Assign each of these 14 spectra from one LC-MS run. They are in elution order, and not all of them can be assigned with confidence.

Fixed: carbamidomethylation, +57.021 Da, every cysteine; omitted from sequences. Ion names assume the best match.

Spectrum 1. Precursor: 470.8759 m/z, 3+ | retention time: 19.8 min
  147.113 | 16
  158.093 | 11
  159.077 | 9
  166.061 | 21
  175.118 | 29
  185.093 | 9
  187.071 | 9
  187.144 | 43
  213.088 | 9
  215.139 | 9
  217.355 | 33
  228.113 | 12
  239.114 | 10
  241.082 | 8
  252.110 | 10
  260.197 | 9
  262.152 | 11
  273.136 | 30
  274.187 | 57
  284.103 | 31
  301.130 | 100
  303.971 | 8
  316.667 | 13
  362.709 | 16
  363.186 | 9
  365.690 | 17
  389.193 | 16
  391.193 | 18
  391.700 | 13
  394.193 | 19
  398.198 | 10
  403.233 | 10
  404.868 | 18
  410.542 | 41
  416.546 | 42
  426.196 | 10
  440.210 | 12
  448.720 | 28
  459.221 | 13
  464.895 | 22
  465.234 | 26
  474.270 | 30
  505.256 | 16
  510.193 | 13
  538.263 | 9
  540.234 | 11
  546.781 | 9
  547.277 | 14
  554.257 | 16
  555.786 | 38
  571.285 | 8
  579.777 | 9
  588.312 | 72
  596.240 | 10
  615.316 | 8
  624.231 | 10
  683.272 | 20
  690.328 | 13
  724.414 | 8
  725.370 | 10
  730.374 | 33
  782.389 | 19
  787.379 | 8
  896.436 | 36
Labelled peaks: y1 147.113, b2 252.110, y2 260.197, y7²⁺ 394.193, b4 510.193, a5 596.240, b5 624.231, y6 690.328, y7 787.379
Ranking:
#1 HNEENPGDEEIK (0.90)
Precursor mass error: -0.0 ppm
Likely also present: YHTINGHNAEVR/3 at m/z 470.90, with y1 175.118, y2 274.187, b2 301.130, y5 588.312, y6 725.370, y7 782.389, y8 896.436

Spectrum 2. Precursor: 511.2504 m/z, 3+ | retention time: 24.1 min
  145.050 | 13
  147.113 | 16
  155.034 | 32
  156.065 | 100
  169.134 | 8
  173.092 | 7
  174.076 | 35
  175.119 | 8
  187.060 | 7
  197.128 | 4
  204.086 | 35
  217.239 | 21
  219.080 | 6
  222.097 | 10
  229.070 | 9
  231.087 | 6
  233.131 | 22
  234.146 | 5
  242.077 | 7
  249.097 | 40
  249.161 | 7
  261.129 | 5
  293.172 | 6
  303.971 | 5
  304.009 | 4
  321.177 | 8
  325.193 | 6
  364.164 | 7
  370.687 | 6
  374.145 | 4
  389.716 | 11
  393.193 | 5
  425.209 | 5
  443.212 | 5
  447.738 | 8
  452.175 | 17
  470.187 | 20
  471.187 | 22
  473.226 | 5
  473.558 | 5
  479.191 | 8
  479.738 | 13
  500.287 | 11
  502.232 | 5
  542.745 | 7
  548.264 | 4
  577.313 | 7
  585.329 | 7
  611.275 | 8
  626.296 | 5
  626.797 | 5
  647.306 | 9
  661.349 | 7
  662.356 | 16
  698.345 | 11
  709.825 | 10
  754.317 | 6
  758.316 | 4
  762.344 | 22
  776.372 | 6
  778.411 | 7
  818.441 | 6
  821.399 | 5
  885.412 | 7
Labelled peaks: y1 147.113, b5²⁺ 325.193, y3 364.164, b6²⁺ 389.716, y4 479.191, y11²⁺ 709.825, y6 754.317, b6 778.411
Ranking:
#1 ILRHEEFQDGCK (0.90)
Precursor mass error: +2.9 ppm

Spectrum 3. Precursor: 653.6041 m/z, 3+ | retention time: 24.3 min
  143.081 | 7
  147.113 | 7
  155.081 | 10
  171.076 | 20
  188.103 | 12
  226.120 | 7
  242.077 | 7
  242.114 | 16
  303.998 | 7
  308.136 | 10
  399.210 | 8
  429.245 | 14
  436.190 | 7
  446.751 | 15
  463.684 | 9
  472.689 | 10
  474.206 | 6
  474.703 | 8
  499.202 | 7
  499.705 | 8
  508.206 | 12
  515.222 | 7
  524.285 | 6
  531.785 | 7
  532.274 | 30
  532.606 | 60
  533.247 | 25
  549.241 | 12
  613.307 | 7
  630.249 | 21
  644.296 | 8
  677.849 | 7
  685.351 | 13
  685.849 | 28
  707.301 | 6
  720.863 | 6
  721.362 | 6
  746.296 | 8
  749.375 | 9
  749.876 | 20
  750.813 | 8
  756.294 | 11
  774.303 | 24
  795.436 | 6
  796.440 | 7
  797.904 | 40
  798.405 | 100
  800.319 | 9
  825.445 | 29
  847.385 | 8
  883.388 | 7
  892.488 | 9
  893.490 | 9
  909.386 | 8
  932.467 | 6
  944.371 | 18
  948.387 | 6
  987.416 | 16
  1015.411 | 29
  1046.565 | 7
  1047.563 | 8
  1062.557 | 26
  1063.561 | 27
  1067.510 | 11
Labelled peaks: b3-H2O 242.077, y3 399.210, y12²⁺ 707.301, y13²⁺ 750.813
Ranking:
#1 GDSAQSTGCDTYM(ox)AVHSR (0.60)

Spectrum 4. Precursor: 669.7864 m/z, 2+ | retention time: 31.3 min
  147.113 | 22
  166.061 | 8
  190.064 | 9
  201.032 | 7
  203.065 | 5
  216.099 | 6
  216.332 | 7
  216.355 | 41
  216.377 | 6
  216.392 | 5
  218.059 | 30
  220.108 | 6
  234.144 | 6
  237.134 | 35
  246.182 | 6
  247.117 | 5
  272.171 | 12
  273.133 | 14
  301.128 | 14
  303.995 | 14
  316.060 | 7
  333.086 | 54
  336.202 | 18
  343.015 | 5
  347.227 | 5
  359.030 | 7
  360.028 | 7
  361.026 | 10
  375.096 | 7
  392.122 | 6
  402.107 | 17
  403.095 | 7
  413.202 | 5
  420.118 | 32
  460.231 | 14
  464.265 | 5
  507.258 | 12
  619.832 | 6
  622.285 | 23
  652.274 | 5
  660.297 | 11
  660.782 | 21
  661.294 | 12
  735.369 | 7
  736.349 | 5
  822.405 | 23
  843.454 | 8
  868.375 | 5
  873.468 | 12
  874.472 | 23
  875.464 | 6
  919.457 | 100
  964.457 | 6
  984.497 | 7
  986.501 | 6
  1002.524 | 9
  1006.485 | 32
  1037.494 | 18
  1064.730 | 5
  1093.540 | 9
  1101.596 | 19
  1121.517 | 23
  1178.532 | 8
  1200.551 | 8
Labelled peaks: y1 147.113, a2 190.064, internal-DS 203.065, b2 218.059, y2 246.182, b3 333.086, y3 347.227, a4 392.122, b4-H2O 402.107, internal-PSID 413.202, b4 420.118, y8²⁺ 460.231, y4 507.258, y5 622.285, precursor-H2O²⁺ 660.782, y6 735.369, y7 822.405, y8 919.457, y9 1006.485, y10 1121.517, y11 1178.532
Ranking:
#1 CGDSPSIDCTVK (0.99)
Precursor mass error: -0.7 ppm

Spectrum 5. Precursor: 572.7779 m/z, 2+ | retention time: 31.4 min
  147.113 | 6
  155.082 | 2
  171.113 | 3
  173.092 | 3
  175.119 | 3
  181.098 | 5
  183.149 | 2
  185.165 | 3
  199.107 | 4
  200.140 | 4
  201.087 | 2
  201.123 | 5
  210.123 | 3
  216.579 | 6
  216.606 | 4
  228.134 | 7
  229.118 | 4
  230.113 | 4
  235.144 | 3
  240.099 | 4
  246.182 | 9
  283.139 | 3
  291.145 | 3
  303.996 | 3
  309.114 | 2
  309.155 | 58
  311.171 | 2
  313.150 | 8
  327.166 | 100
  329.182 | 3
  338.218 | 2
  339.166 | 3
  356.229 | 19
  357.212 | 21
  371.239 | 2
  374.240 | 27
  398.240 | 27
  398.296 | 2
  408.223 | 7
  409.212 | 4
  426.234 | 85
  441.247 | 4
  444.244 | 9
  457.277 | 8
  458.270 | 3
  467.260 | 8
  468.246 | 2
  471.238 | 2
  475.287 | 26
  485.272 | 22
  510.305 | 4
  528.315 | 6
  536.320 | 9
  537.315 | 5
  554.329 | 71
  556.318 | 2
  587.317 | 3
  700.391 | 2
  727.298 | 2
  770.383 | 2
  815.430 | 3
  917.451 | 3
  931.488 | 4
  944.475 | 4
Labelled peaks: a2 173.092, y1 175.119, b2 201.087, y3 371.239, y7²⁺ 408.223, y5 587.317, y6 700.391, y7 815.430, y8 944.475
Ranking:
#1 AEEDLSEPVR (0.85)
Precursor mass error: +0.4 ppm

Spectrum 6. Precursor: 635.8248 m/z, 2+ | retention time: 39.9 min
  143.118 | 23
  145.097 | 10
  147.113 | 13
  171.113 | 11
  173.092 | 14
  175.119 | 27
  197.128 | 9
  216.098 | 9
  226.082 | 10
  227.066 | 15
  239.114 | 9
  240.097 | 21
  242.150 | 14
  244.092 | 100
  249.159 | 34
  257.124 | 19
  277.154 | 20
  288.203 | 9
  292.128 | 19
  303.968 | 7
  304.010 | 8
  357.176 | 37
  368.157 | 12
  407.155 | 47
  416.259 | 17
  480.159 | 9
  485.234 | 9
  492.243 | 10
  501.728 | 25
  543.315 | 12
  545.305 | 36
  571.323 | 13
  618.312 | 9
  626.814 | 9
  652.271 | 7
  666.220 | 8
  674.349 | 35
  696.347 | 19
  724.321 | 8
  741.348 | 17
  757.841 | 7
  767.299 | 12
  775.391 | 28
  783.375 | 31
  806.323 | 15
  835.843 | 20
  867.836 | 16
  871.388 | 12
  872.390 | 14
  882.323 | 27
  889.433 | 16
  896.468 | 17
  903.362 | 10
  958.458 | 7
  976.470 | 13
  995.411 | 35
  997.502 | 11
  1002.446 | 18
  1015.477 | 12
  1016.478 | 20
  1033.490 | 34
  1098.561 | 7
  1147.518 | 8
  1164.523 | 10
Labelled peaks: a2 145.097, y1 147.113, b2 173.092, b4-H2O 357.176, precursor-H2O²⁺ 626.814, y5 696.347, y6 783.375, y7 896.468, y8 997.502, y9 1098.561
Ranking:
#1 TATTLSPEHWK (0.90)
Precursor mass error: -0.2 ppm

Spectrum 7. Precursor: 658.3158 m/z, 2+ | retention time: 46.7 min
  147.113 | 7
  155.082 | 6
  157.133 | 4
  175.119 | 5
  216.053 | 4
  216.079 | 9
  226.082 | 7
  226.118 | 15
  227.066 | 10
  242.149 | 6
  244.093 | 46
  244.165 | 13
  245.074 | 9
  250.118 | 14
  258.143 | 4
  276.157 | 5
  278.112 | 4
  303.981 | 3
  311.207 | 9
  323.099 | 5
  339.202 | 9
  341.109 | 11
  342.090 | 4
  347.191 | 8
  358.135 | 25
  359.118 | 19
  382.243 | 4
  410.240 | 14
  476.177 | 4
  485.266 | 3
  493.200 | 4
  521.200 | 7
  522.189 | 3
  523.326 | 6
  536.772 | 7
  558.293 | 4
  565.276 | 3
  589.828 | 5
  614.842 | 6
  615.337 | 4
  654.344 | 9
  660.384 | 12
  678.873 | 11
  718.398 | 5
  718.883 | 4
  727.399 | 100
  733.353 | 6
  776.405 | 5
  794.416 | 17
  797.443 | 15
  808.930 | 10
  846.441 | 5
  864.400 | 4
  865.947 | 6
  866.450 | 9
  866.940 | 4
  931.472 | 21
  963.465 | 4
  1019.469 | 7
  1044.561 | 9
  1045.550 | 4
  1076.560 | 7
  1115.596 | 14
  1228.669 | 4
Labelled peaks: y1 147.113, b3-H2O 226.082, b3 244.093, y2 244.165, y9²⁺ 536.772, y10²⁺ 565.276, y6 733.353, y7 846.441
Ranking:
#1 GEGPELDM(ox)NLPK (0.90)
Precursor mass error: +3.4 ppm
Likely also present: DQNYPGAIAIHHPNVAEK/3 at m/z 658.67, with y2 276.157, y3 347.191, b3 358.135, b4 521.200, y7 794.416, y8 931.472, y9 1044.561, y10 1115.596

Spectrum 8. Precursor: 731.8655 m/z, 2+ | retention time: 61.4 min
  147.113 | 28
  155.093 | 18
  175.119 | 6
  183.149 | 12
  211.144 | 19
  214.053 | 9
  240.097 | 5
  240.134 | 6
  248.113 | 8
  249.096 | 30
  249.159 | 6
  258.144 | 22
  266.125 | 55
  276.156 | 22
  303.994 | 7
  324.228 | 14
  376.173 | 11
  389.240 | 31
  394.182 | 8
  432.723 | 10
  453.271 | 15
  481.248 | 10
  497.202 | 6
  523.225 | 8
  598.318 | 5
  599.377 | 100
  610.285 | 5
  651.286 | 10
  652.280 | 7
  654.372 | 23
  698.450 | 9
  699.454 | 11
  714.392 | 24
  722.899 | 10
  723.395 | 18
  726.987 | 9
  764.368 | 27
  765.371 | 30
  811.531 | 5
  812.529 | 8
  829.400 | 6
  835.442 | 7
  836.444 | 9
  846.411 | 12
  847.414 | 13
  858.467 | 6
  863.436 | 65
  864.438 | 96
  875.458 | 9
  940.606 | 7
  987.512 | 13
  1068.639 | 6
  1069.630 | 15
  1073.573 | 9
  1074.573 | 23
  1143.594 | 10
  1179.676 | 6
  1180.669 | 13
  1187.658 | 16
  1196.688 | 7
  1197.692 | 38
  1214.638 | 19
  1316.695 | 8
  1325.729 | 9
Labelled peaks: y1 175.119, y7 858.467, y8 987.512, y10 1143.594, y11 1214.638
Ranking:
#1 TM(ox)AGVEDLQLVDR (0.90)
Precursor mass error: +2.1 ppm

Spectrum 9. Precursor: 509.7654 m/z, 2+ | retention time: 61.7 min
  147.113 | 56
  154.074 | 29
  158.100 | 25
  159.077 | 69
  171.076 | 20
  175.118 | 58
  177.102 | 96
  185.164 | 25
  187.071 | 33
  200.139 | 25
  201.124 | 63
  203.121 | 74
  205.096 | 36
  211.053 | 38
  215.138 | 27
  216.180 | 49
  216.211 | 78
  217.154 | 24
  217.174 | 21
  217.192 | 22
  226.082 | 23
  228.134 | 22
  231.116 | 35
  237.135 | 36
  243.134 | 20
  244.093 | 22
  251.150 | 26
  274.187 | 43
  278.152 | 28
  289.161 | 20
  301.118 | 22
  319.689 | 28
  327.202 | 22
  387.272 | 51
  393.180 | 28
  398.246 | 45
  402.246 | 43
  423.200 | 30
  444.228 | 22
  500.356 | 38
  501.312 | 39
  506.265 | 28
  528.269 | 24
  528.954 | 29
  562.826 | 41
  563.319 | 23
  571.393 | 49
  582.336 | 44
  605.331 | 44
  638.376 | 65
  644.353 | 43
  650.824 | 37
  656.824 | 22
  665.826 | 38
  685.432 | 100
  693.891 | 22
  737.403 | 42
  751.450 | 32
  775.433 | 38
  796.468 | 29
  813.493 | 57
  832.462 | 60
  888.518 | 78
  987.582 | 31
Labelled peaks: y1 147.113, a2 159.077, b2 187.071, b3-H2O 226.082, b3 244.093, y2 278.152, b4 301.118, y3 393.180, y4 506.265, y5 605.331, y7 775.433, y8 832.462
Ranking:
#1 DAGGLVIDMK (0.99)
Precursor mass error: -0.2 ppm

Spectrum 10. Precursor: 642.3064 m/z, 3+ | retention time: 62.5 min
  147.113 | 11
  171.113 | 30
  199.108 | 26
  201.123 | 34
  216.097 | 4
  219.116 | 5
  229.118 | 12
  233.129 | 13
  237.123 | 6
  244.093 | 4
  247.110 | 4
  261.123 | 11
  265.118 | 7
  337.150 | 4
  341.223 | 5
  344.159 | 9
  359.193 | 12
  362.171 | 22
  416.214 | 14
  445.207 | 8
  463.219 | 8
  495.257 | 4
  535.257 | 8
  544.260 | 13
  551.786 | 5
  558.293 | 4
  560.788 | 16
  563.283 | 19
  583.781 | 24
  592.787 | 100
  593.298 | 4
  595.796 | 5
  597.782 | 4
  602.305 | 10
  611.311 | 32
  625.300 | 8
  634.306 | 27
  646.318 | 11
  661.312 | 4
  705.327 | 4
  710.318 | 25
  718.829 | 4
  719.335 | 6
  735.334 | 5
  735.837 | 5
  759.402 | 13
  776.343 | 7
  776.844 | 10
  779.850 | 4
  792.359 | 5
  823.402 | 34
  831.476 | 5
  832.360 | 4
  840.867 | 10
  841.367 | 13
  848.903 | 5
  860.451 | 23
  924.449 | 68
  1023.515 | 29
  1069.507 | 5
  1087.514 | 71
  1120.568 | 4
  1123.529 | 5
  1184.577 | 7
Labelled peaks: y1 147.113, a2 201.123, b2 229.118, y4 495.257, y10²⁺ 597.782, y13²⁺ 735.334, y13²⁺ 13C 735.837, y14²⁺ 792.359, y15²⁺ 848.903, y9 1123.529
Ranking:
#1 DILNSSTAFEQSHSFNK (0.90)
Precursor mass error: +0.6 ppm

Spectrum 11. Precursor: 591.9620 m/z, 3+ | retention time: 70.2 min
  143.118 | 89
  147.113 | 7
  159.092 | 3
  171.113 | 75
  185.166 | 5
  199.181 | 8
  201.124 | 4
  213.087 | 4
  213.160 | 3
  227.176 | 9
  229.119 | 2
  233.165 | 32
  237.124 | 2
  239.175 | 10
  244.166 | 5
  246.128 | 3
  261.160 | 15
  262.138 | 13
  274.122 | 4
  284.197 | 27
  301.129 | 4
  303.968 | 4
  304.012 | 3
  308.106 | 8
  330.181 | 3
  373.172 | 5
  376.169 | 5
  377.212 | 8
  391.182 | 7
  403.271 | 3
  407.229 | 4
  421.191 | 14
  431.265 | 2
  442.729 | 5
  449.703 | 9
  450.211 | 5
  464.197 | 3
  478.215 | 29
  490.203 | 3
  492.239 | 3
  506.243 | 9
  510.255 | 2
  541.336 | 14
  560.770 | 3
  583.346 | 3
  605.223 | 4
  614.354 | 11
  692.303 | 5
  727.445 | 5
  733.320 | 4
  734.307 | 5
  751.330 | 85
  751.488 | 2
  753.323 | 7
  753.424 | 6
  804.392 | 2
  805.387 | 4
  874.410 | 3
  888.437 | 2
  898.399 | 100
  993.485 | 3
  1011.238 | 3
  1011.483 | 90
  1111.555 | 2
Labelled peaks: y1 147.113, y2 244.166, b2 301.129, y7²⁺ 377.212, b3 464.197, y5 541.336, b5 692.303, y7 753.424, b6 805.387, b7-H2O 874.410
Ranking:
#1 YHYLDLSEPDPSLPK (0.90)
Precursor mass error: +1.2 ppm
Likely also present: AVLFCLSEDK/2 at m/z 591.30, with b2 171.113, y2 262.138, b3 284.197, y3 391.182, b4 431.265, y4 478.215, y6 751.330, y7 898.399, y8 1011.483

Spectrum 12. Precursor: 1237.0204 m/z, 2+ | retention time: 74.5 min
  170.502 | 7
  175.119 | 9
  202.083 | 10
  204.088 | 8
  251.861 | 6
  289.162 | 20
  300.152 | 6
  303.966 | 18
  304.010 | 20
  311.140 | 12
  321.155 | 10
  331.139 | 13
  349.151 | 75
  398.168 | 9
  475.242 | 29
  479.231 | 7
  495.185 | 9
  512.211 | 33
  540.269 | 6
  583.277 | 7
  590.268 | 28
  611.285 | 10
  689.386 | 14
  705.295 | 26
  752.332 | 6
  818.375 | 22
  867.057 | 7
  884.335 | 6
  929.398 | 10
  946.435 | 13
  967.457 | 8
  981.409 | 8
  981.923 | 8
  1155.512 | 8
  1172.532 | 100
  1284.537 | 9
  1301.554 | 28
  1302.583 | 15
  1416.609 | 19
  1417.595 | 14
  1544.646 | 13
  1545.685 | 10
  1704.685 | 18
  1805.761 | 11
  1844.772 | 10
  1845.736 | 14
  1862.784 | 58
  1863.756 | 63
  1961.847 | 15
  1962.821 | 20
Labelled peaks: y1 175.119, b2 202.083, y2 289.162, internal-FY 311.140, a3 321.155, b3-H2O 331.139, b3 349.151, internal-SFY 398.168, y3 475.242, b4-NH3 495.185, b4 512.211, internal-PEQLD 583.277, y4 590.268, b5 611.285, y5 705.295, b7-NH3 752.332, y6 818.375, b8 929.398, y7 946.435, y16²⁺ 981.409, y9-NH3 1155.512, y9 1172.532, y10-NH3 1284.537, y10 1301.554, y11 1416.609, y12 1544.646, y13 1704.685, y14 1805.761, y15-H2O 1844.772, y15-NH3 1845.736, y15 1862.784, y16 1961.847
Ranking:
#1 NSFYVGTCQDEPEQLDDWNR (0.99)
Precursor mass error: -1.0 ppm

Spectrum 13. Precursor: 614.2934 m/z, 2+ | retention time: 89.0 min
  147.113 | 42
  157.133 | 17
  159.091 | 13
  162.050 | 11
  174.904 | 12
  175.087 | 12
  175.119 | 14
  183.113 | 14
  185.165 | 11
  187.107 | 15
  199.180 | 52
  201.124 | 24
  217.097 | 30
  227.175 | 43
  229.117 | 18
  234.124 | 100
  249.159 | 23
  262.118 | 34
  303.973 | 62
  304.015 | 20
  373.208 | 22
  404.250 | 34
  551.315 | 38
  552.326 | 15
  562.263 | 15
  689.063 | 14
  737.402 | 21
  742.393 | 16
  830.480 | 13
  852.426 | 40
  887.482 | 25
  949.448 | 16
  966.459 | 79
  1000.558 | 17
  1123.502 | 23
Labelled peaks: y1 147.113, immonium W 159.091, internal-SI-H2O 183.113, internal-SI 201.124, a2 234.124, b2 262.118, y4 404.250, y5 551.315, y6 737.402, y7 852.426, y8-NH3 949.448, y8 966.459
Ranking:
#1 NFNDWFGSIK (0.99)
Precursor mass error: +0.2 ppm

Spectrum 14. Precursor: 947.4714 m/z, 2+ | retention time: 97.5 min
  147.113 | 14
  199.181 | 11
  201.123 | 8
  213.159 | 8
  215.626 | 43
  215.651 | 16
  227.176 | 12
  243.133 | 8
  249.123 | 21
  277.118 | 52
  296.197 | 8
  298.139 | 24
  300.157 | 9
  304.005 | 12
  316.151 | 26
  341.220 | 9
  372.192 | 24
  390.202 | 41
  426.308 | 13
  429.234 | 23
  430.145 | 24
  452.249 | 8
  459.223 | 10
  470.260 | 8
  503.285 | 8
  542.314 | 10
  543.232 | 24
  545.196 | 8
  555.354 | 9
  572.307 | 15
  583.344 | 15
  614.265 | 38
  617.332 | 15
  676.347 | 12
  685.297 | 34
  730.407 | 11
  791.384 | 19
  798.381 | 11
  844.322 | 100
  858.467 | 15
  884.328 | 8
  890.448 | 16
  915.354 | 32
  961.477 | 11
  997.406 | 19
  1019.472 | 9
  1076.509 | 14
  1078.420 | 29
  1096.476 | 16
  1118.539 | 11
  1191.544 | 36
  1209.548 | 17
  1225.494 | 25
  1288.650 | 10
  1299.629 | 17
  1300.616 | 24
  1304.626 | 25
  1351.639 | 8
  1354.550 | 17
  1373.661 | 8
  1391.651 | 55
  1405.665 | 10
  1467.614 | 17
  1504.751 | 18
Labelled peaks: y1 147.113, a2 249.123, b2 277.118, internal-SLD-H2O 298.139, internal-EAV 300.157, internal-SLD 316.151, b3-H2O 372.192, b3 390.202, y4-NH3 429.234, b4 503.285, b5-H2O 572.307, y6 676.347, y7 791.384, y8 890.448, y9 961.477, y10 1076.509, y11 1191.544, y12 1304.626, y13-H2O 1373.661, y13 1391.651, y14 1504.751
Ranking:
#1 EFLLSLDDAVDETEAVK (0.99)
Precursor mass error: +1.4 ppm

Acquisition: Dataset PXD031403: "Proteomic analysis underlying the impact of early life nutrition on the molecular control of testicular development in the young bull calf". The analysed material came from Bos taurus. Sample conditions: material: testes parenchyma. Cleaved with trypsin. Instrument: Q Exactive; fragmentation: HCD.